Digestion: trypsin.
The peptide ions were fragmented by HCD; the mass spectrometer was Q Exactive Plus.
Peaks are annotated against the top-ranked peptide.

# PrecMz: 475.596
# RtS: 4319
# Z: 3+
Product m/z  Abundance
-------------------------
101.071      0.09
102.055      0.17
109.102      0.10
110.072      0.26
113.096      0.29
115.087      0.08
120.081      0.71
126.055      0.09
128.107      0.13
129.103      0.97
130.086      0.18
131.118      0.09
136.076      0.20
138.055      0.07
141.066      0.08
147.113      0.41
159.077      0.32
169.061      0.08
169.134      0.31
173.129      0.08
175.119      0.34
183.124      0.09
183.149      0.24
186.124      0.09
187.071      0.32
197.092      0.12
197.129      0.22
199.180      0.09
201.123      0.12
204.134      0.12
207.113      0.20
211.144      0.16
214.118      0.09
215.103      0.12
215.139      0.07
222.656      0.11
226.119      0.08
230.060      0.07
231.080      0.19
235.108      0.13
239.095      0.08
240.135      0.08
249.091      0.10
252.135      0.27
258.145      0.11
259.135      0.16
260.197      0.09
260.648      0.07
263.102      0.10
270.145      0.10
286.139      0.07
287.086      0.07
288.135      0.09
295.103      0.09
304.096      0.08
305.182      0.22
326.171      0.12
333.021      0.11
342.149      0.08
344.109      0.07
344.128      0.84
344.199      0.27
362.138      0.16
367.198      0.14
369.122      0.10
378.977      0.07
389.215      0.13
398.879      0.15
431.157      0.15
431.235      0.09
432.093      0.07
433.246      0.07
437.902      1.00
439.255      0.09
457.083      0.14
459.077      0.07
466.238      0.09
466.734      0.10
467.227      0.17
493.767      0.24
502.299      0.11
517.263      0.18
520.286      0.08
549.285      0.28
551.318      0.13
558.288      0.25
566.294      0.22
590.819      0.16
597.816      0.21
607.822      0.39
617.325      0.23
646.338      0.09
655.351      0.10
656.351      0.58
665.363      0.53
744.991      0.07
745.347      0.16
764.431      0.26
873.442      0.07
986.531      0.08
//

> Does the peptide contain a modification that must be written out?
No reportable modification.

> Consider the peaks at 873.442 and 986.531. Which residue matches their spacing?
The spacing comes out at 113.089. That corresponds to leucine or isoleucine (L/I), residue mass 113.084.

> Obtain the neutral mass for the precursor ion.
The calculation (m/z − 1.00728) × 3 returns 1423.766 Da.

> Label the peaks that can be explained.
147.113: y1 +K
305.182: y3 +GT
517.263: y5 +PD
259.135: y5^2
745.347: y7 +NN
873.442: y8 +K
986.531: y9 +L
493.767: y9^2
558.288: y10^2 +E
607.822: y11^2 +V
656.351: y12^2 +P
437.902: y12^3
211.144: b2 +LP
439.255: b4 +VE
129.103: y1-H2O
130.086: y1-NH3
549.285: y10-H2O^2
183.149: a2
326.171: internal PVE
102.055: immonium E

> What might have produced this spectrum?
LPVELKNNPDGTK
Confidence: confident